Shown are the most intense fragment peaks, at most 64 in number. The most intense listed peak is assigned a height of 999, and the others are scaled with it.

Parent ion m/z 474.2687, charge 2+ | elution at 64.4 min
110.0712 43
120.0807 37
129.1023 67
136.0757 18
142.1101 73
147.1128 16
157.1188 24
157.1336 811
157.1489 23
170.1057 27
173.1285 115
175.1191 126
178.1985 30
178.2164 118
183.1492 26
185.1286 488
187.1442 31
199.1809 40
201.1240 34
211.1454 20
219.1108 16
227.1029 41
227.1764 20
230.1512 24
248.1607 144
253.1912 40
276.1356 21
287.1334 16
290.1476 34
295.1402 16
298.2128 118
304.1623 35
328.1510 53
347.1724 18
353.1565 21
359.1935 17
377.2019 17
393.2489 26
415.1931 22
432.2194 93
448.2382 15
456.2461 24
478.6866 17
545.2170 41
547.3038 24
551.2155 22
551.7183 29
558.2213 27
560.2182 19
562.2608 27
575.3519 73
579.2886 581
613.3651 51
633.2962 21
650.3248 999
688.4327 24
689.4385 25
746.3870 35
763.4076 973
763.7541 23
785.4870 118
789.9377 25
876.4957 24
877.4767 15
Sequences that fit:
1) ALLAFQER [high, 99%]
Monoisotopic mass: 946.5236 Da | Error: -0.8 ppm | Share of listed intensity explained: 74% | Precursor neutral mass: 946.523 Da
Fragment assignments: y5 at 650.3248; y6 at 763.4076; a2 at 157.1336; y4 at 579.2886; b2 at 185.1286; y1 at 175.1191; b3 at 298.2128; y3 at 432.2194; internal LL-CO at 199.1809; F immonium at 120.0807; y2 at 304.1623; y6-NH3 at 746.3870; y4^2 at 290.1476; y4-NH3 at 562.2608; y7 at 876.4957; y3-NH3 at 415.1931; y5-NH3 at 633.2962; internal FQ at 276.1356; internal LL at 227.1764; internal AFQ at 347.1724; internal AF at 219.1108; y2-NH3 at 287.1334

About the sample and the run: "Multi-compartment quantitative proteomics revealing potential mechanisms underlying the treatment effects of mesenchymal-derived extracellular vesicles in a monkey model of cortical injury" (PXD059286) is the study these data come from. Taxon: Macaca mulatta. Sample details: material: depleted plasma; health: cortical injury of primary motor cortex; time: 14 days after injury (before second infusion). Peptides were generated by digestion with trypsin. MS2 spectra: HCD, acquired on Orbitrap Fusion Lumos.